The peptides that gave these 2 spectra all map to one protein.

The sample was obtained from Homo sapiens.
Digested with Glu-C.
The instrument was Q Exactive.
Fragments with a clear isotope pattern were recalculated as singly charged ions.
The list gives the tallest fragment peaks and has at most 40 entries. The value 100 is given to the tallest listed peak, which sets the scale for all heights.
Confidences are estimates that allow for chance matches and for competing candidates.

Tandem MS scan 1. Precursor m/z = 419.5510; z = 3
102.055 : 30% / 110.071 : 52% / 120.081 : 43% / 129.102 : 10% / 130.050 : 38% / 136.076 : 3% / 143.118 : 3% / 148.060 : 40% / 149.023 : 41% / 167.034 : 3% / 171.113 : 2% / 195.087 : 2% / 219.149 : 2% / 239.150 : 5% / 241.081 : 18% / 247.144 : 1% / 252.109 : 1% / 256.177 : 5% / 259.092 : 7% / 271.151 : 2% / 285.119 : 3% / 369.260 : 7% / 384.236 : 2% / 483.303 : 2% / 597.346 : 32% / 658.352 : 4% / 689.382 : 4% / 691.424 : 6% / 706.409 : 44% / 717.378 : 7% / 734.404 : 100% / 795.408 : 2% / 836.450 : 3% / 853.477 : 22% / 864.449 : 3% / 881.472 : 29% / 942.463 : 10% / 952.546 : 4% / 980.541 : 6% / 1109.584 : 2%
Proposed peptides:
1) NRLVNHFVEE	0.99
Peak labels: y1+ (148.060), b2+ (271.151), b3+ (384.236), b4+ (483.303), b5+ (597.346), b6+ (734.404), b7+ (881.472), b8+ (980.541), b9+ (1109.584), y1-H2O+ (130.050), y2-H2O+ (259.092), b6-NH3+ (717.378), b7-NH3+ (864.449), a6+ (706.409), a7+ (853.477), a8+ (952.546), int(FV-CO) (219.149), int(FV) (247.144), int(NH) (252.109), int(RLV) (369.260), immonium E (102.055), immonium H (110.071), immonium F (120.081)

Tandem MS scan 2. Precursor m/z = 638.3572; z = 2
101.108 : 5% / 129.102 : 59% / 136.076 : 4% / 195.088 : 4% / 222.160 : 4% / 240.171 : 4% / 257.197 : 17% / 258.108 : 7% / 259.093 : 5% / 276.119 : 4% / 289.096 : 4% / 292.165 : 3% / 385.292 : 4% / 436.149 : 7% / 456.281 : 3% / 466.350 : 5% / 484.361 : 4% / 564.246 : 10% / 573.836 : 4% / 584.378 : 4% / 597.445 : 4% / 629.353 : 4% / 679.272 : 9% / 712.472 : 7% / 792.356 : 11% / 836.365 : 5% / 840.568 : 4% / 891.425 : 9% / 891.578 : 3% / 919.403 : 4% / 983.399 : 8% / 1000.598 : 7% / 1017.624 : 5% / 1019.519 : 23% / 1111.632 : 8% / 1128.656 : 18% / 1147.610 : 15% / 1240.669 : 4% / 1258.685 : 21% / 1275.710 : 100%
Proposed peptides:
1) KKKVLDKC(cam)QE	0.99
Peak labels: y2+ (276.119), y3+ (436.149), y4+ (564.246), y5+ (679.272), y6+ (792.356), y7+ (891.425), y8+ (1019.519), y9+ (1147.610), b2+ (257.197), b3+ (385.292), b4+ (484.361), b5+ (597.445), b6+ (712.472), b7+ (840.568), b8+ (1000.598), b9+ (1128.656), y2-H2O+ (258.108), y2-NH3+ (259.093), b2-NH3+ (240.171), b4-H2O+ (466.350), b9-NH3+ (1111.632), a1+ (101.108), precursor-H2O++ (629.353), precursor+ (1275.710), int(C(cam)Q) (289.096), int(KVLD) (456.281)

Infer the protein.
Heat shock 70 kDa protein 1A (HSPA1A, P0DMV8).

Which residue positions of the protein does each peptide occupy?
NRLVNHFVEE (235-244), KKKVLDKCQE (567-576).

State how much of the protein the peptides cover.
Residues covered: 20; residues in the protein: 641; coverage: 3%.